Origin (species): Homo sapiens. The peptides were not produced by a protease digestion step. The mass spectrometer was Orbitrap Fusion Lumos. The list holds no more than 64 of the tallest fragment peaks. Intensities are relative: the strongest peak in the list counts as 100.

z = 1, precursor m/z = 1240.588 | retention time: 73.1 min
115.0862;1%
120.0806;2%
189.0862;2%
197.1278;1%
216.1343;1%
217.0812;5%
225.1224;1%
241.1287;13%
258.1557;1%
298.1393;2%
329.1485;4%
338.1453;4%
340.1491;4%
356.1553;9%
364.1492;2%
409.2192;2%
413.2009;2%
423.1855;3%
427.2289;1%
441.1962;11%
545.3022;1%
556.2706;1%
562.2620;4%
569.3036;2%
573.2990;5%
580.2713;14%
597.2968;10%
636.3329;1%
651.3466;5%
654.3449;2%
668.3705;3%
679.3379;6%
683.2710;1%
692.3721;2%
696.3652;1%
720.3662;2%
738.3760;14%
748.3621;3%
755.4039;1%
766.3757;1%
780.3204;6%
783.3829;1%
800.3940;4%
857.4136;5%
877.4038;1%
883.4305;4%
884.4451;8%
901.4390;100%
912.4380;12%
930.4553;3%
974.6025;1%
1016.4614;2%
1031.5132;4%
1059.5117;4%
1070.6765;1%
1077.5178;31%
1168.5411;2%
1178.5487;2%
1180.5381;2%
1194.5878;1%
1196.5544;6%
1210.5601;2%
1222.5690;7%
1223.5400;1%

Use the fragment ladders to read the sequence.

Precursor (1+) at m/z 1240.588: neutral mass 1239.581 Da.

Here is the y series, read from the C-terminus and starting from water plus a proton (19.018):
y2 329.1485: +310.1307 = possibly F + Y (order not shown)
y 800.3940: +471.2455 = a stretch of undetermined residues
y 901.4390: +101.0450 = T
y 1016.4614: +115.0224 = D
From the final y ion to the whole peptide (MH+): 224.13 = a stretch of undetermined residues

b series, read from the N-terminus, beginning at a proton (1.007):
b 225.1224: +224.1151 = a stretch of undetermined residues
b 340.1491: +115.0267 = D
b 441.1962: +101.0471 = T
b 597.2968: +156.1006 = R
b 696.3652: +99.0684 = V
b 912.4380: +216.0728 = possibly D + T, or E + S (order not shown)
b 1059.5117: +147.0737 = F
From the final b ion to the full peptide (MH+, water subtracted): 163.07 = Y

Reading, N- to C-terminus: [224.1151 Da]DTRV[216.0728 Da]FY (unresolved stretches are given as masses).

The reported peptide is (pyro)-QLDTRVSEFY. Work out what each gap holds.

Gap 224.1151 -> (pyro)-QL (224.116)
Gap 216.0728 -> SE (216.075)
The peptide's calculated mass is 1239.577 Da.

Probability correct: 0.99
Interpreted peaks:
m/z 120.08: F immonium
m/z 189.09: int. DT-CO
m/z 197.13: a2
m/z 217.08: int. DT
m/z 225.12: b2
m/z 258.16: int. TR
m/z 329.15: y2
m/z 340.15: b3
m/z 364.15: int. SEF
m/z 413.20: a4
m/z 441.20: b4
m/z 569.30: a5
m/z 580.27: b5-NH3
m/z 597.30: b5
m/z 668.37: a6
m/z 679.34: b6-NH3
m/z 696.37: b6
m/z 766.38: b7-NH3
m/z 800.39: y6
m/z 883.43: y7-H2O
m/z 884.45: a8
m/z 901.44: y7
m/z 912.44: b8
m/z 1016.46: y8
m/z 1031.51: a9
m/z 1059.51: b9
m/z 1222.57: parent-H2O